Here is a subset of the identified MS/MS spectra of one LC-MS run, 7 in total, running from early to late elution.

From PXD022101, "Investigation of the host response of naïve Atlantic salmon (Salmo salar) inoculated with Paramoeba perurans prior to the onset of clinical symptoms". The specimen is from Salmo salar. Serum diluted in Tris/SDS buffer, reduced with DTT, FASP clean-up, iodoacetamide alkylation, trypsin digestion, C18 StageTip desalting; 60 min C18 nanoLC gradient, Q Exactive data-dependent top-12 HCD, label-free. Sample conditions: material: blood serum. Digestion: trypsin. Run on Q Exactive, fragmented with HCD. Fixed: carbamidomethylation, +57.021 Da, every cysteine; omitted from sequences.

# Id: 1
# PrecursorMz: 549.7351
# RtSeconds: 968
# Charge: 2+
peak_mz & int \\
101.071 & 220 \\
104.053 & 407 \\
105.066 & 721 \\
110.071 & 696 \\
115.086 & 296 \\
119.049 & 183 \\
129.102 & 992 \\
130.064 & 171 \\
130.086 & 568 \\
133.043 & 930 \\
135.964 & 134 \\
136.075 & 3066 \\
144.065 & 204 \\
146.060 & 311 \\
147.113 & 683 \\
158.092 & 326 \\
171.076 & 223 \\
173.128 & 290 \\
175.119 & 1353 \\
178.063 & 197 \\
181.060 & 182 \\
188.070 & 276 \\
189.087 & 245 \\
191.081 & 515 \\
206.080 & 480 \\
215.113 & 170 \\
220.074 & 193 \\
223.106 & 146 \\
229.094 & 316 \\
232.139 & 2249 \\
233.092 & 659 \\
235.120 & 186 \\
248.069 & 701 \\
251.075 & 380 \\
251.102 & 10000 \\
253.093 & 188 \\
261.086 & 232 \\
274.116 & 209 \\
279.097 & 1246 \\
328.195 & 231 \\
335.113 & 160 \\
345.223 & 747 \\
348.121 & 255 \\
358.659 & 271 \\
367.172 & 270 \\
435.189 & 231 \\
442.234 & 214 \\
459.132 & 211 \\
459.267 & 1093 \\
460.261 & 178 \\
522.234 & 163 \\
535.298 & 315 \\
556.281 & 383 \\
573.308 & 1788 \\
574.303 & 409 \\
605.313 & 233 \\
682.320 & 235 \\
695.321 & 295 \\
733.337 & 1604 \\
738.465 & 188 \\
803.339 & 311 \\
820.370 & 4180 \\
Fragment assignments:
| m/z | ion |
|---|---|
| 175.119 | y1 |
| 232.139 | y2 |
| 345.223 | y3 |
| 459.267 | y4 |
| 573.308 | y5 |
| 733.337 | y6 |
| 367.172 | y6 2+ |
| 820.370 | y7 |
| 279.097 | b2 |
| 158.092 | y1-NH3 |
| 215.113 | y2-NH3 |
| 328.195 | y3-NH3 |
| 556.281 | y5-NH3 |
| 358.659 | y6-NH3 2+ |
| 803.339 | y7-NH3 |
| 261.086 | b2-H2O |
| 348.121 | b3-H2O |
| 251.102 | a2 |
| 220.074 | int. SC-CO |
| 229.094 | int. NN |
| 248.069 | int. SC |
| 133.043 | Imm-C(cam) |
| 136.075 | Imm-Y |
Suggested sequence: DYSCNNIGR
ID confidence: 99%
Alternative assignments: none
PTMs: only the fixed ones | Bond coverage: 7 of 8 | Stretches of unproven order: D1-Y2

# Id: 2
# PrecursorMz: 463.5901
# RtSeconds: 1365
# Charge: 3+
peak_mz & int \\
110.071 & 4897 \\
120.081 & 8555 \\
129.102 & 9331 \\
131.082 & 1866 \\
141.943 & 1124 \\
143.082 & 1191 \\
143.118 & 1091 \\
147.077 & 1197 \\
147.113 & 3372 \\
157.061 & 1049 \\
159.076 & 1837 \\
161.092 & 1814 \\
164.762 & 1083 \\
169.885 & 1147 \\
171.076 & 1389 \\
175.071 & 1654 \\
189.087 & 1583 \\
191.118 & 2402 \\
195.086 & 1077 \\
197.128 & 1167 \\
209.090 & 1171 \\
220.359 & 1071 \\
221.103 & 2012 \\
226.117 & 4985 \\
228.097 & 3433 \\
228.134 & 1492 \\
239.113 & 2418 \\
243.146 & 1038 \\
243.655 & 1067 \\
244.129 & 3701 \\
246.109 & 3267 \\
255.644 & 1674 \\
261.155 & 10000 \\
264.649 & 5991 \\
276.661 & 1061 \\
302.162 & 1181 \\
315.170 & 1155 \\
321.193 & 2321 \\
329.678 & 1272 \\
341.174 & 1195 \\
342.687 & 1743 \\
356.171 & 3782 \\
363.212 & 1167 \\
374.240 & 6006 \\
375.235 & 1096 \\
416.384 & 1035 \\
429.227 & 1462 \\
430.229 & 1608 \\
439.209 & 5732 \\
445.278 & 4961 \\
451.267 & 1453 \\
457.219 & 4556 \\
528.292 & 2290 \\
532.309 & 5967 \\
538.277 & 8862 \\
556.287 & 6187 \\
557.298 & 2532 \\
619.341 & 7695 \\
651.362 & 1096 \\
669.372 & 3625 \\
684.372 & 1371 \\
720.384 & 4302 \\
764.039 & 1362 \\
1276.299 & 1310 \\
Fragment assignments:
| m/z | ion |
|---|---|
| 147.113 | y1 |
| 261.155 | y2 |
| 131.082 | y2 2+ |
| 374.240 | y3 |
| 445.278 | y4 |
| 532.309 | y5 |
| 619.341 | y6 |
| 720.384 | y7 |
| 356.171 | b3 |
| 457.219 | b4 |
| 556.287 | b5 |
| 669.372 | b6 |
| 429.227 | b8 2+ |
| 129.102 | y1-H2O |
| 243.146 | y2-H2O |
| 244.129 | y2-NH3 |
| 439.209 | b4-H2O |
| 538.277 | b5-H2O |
| 651.362 | b6-H2O |
| 191.118 | a2 |
| 528.292 | a5 |
| 147.077 | int. SS-CO |
| 157.061 | int. SS-H2O |
| 159.076 | int. SA |
| 161.092 | int. TS-CO |
| 171.076 | int. TS-H2O |
| 175.071 | int. SS |
| 189.087 | int. TS |
| 221.103 | int. HT-H2O |
| 228.097 | int. SSA-H2O |
| 228.134 | int. LN |
| 239.113 | int. HT |
| 246.109 | int. SSA |
| 451.267 | int. HTVI |
| 110.071 | Imm-H |
| 120.081 | Imm-F |
Suggested sequence: FAHTVITSSALNK
ID confidence: 99%
Alternative assignments: none
PTMs: none | Bond coverage: 10 of 12 | Stretches of unproven order: F1-H3

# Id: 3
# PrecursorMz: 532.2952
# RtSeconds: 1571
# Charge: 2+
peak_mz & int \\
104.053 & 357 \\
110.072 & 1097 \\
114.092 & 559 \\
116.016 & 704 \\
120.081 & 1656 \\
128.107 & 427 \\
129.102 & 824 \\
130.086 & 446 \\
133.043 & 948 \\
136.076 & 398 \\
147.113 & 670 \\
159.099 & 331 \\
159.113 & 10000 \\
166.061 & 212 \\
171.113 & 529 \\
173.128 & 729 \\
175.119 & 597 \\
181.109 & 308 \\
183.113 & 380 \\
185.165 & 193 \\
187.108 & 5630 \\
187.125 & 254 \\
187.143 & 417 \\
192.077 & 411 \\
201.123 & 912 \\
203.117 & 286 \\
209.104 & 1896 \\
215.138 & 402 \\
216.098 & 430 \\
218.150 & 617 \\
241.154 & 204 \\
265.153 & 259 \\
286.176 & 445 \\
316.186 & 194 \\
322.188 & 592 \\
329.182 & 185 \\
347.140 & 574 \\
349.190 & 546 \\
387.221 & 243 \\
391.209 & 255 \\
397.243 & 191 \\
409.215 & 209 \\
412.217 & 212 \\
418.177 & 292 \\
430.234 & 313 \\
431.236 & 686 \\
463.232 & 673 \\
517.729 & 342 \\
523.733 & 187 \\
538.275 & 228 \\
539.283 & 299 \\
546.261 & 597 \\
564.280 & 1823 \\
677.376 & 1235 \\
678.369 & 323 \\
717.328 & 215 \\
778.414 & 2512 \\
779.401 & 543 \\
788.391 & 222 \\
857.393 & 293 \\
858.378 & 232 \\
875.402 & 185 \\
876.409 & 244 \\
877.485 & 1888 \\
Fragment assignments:
| m/z | ion |
|---|---|
| 147.113 | y1 |
| 218.150 | y2 |
| 349.190 | y3 |
| 463.232 | y4 |
| 564.280 | y5 |
| 778.414 | y7 |
| 877.485 | y8 |
| 187.108 | b2 |
| 286.176 | b3 |
| 387.221 | b4 |
| 129.102 | y1-H2O |
| 130.086 | y1-NH3 |
| 201.123 | y2-NH3 |
| 430.234 | y8-H2O 2+ |
| 159.113 | a2 |
| 187.143 | int. TI-CO |
| 215.138 | int. TI |
| 216.098 | int. TN |
| 316.186 | int. TIT |
| 329.182 | int. ITN |
| 347.140 | int. TNM |
| 418.177 | int. TNMA |
| 104.053 | Imm-M |
Suggested sequence: SVVTITNMAK
ID confidence: 99%
Alternative assignments: none
PTMs: none | Bond coverage: 8 of 9 | Stretches of unproven order: S1-V2
Looks chimeric with: AHISFCPTMDQQR (3+, m/z 530.91): y1 175.119, b2 209.104, b3 322.188, y3 431.236, y4 546.261, y7 875.402

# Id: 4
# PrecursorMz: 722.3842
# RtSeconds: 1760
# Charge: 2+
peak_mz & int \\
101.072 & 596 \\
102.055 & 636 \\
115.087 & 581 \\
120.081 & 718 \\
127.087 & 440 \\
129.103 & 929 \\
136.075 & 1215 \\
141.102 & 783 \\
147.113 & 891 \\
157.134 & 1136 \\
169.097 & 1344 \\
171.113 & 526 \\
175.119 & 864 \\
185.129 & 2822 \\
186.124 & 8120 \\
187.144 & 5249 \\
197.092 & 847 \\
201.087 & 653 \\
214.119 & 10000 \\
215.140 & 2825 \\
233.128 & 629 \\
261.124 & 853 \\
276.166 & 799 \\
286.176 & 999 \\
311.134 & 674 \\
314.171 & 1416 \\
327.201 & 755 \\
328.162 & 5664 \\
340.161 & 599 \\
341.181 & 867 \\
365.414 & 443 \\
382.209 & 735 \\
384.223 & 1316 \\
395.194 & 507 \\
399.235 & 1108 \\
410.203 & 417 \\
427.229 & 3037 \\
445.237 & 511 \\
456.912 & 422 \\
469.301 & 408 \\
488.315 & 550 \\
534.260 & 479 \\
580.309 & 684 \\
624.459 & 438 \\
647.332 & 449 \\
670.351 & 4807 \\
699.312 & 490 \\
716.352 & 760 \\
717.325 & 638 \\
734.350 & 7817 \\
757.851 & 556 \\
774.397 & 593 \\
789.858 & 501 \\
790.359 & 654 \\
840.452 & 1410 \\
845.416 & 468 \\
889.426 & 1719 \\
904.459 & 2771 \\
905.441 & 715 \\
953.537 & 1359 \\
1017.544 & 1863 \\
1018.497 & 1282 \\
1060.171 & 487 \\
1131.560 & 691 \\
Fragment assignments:
| m/z | ion |
|---|---|
| 147.113 | y1 |
| 395.194 | y3 |
| 734.350 | y6 |
| 904.459 | y8 |
| 1017.544 | y9 |
| 214.119 | b2 |
| 328.162 | b3 |
| 427.229 | b4 |
| 129.103 | y1-H2O |
| 445.237 | y4-CH4SO |
| 670.351 | y6-CH4SO |
| 717.325 | y6-NH3 |
| 840.452 | y8-CH4SO |
| 953.537 | y9-CH4SO |
| 197.092 | b2-NH3 |
| 311.134 | b3-NH3 |
| 410.203 | b4-NH3 |
| 580.309 | b6-NH3 |
| 186.124 | a2 |
| 399.235 | a4 |
| 171.113 | int. IG |
| 327.201 | int. NVI |
| 340.161 | int. PQN |
| 384.223 | int. NVIG |
| 101.072 | Imm-Q |
Suggested sequence: NVNVIGIPQNTM[Oxidation]K
ID confidence: 99%
Alternative assignments: none
PTMs: oxidation on M12 | Bond coverage: 7 of 12 | Stretches of unproven order: N1-V2, G6-I7, P8-N10, T11-M12

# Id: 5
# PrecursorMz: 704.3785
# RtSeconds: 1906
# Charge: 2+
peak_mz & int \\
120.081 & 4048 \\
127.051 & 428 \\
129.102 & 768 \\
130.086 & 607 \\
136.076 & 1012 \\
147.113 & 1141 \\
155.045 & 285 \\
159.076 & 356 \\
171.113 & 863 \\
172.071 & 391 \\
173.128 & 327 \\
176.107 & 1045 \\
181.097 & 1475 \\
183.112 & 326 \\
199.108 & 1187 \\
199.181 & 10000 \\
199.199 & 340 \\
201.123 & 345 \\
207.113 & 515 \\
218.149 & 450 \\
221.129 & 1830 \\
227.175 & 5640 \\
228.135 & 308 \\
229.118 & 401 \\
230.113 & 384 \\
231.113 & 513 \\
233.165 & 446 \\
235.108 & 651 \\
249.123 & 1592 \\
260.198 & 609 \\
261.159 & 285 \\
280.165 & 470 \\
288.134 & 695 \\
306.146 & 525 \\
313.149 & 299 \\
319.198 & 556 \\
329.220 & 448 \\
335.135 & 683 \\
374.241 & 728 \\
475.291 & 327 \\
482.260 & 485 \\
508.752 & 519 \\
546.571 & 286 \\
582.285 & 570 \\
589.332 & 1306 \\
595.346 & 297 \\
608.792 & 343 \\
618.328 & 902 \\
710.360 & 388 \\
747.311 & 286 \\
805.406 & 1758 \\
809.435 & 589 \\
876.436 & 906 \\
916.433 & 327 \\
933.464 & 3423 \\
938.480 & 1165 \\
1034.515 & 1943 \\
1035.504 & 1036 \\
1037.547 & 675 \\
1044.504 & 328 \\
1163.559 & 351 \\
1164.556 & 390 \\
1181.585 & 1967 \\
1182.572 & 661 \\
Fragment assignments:
| m/z | ion |
|---|---|
| 147.113 | y1 |
| 260.198 | y2 |
| 589.332 | y5 |
| 805.406 | y7 |
| 876.436 | y8 |
| 933.464 | y9 |
| 1181.585 | y11 |
| 227.175 | b2 |
| 374.241 | b3 |
| 475.291 | b4 |
| 1034.515 | b10 |
| 129.102 | y1-H2O |
| 130.086 | y1-NH3 |
| 916.433 | y9-NH3 |
| 508.752 | y10-H2O 2+ |
| 1163.559 | y11-H2O |
| 1164.556 | y11-NH3 |
| 582.285 | y11-H2O 2+ |
| 199.181 | a2 |
| 159.076 | int. TG |
| 221.129 | int. FT-CO |
| 228.135 | int. NL |
| 230.113 | int. TGA |
| 231.113 | int. FT-H2O |
| 233.165 | int. IF-CO |
| 249.123 | int. FT |
| 261.159 | int. IF |
| 288.134 | int. FTG-H2O |
| 306.146 | int. FTG |
| 120.081 | Imm-F |
Suggested sequence: LIFTGATDTNNLK
ID confidence: 99%
Alternative assignments: none
PTMs: none | Bond coverage: 9 of 12 | Stretches of unproven order: T7-D8, T9-N10
Looks chimeric with: GNPTVEVDLYTAK (2+, m/z 703.86): b2 172.071, y2 218.149, y3 319.198, y4 482.260, y5 595.346, y7 809.435, y8 938.480, y9 1037.547

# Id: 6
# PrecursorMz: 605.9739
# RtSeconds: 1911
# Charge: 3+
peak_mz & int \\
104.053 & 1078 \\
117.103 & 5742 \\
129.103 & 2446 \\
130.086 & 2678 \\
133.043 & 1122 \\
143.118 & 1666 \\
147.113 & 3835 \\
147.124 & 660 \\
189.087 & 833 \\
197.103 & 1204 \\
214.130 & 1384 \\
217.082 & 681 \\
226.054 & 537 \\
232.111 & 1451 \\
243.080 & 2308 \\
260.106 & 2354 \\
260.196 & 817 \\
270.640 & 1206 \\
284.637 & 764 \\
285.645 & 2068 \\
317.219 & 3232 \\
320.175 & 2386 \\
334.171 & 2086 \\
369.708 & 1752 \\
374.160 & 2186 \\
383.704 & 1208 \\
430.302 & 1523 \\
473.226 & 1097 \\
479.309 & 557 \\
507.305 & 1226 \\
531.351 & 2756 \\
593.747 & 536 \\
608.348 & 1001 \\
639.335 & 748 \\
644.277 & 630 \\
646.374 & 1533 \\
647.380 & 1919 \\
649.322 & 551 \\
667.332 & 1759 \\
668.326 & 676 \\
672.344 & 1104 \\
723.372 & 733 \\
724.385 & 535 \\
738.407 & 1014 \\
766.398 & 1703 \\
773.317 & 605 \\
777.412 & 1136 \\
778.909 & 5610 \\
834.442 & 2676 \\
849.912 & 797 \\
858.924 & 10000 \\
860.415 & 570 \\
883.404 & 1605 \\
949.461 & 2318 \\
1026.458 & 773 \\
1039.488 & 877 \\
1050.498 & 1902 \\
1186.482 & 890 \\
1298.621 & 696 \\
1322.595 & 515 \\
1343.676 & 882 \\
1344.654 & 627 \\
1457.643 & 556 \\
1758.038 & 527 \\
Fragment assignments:
| m/z | ion |
|---|---|
| 147.113 | y1 |
| 260.196 | y2 |
| 317.219 | y3 |
| 430.302 | y4 |
| 531.351 | y5 |
| 646.374 | y6 |
| 777.412 | y7 |
| 834.442 | y8 |
| 949.461 | y9 |
| 1050.498 | y10 |
| 1343.676 | y13 |
| 672.344 | y13 2+ |
| 778.909 | y15 2+ |
| 858.924 | y16 2+ |
| 260.106 | b2 |
| 473.226 | b4 |
| 285.645 | b5 2+ |
| 667.332 | b6 |
| 334.171 | b6 2+ |
| 766.398 | b7 |
| 383.704 | b7 2+ |
| 1039.488 | b10 |
| 129.103 | y1-H2O |
| 130.086 | y1-NH3 |
| 849.912 | y16-H2O 2+ |
| 649.322 | b6-H2O |
| 232.111 | a2 |
| 639.335 | a6 |
| 738.407 | a7 |
| 189.087 | int. TD-CO |
| 214.130 | int. GR |
| 217.082 | int. TD |
| 374.160 | int. CGR |
| 104.053 | Imm-M |
| 133.043 | Imm-C(cam) |
Suggested sequence: VCGRPPVTDGMDTLGLK
ID confidence: 99%
Alternative assignments: none
PTMs: only the fixed ones | Bond coverage: 15 of 16 | Stretches of unproven order: G3-R4

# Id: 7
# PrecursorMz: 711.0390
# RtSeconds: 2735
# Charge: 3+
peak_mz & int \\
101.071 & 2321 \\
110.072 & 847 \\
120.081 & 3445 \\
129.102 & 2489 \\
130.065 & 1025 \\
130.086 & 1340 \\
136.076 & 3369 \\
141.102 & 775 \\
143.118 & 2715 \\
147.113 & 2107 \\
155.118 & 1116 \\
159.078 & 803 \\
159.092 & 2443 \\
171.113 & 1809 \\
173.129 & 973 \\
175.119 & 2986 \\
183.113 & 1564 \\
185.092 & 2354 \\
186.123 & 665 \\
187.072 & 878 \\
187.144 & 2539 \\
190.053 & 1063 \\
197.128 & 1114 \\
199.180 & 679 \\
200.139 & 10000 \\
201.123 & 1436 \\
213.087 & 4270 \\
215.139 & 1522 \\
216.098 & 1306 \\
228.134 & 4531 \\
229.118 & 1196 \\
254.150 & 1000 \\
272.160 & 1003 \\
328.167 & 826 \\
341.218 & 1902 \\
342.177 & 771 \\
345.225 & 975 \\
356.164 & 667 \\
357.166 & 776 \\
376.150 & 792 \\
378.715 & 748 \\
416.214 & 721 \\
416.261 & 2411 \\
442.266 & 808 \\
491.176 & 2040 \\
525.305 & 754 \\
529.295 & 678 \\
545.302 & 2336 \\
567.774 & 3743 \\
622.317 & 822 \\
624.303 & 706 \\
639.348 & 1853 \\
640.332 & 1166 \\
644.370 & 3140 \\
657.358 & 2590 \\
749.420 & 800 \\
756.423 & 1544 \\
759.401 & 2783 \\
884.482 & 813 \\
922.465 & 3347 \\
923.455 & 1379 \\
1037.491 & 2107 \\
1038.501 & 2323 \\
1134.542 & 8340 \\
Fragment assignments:
| m/z | ion |
|---|---|
| 175.119 | y1 |
| 345.225 | y3 |
| 416.261 | y4 |
| 545.302 | y5 |
| 644.370 | y6 |
| 759.401 | y7 |
| 922.465 | y8 |
| 1037.491 | y9 |
| 1134.542 | y10 |
| 567.774 | y10 2+ |
| 228.134 | b2 |
| 341.218 | b3 |
| 442.266 | b4 |
| 657.358 | b6 |
| 756.423 | b7 |
| 884.482 | b8 |
| 525.305 | b5-H2O |
| 639.348 | b6-H2O |
| 640.332 | b6-NH3 |
| 200.139 | a2 |
| 143.118 | int. GI-CO |
| 171.113 | int. GI |
| 185.092 | int. PD-CO |
| 187.144 | int. LT-CO |
| 197.128 | int. LT-H2O |
| 201.123 | int. VE-CO |
| 213.087 | int. PD |
| 215.139 | int. LT |
| 216.098 | int. TN |
| 229.118 | int. VE |
| 342.177 | int. NVQ |
| 376.150 | int. PDY |
| 416.214 | int. TTNV |
| 491.176 | int. PDYD |
| 101.071 | Imm-Q |
| 136.076 | Imm-Y |
| 1038.501 | y9 iso1 |
Suggested sequence: NILTTNVQIPDYDVEAGIR
ID confidence: 99%
Alternative assignments: none
PTMs: none | Bond coverage: 15 of 18 | Stretches of unproven order: N1-I2, T5-N6, G17-I18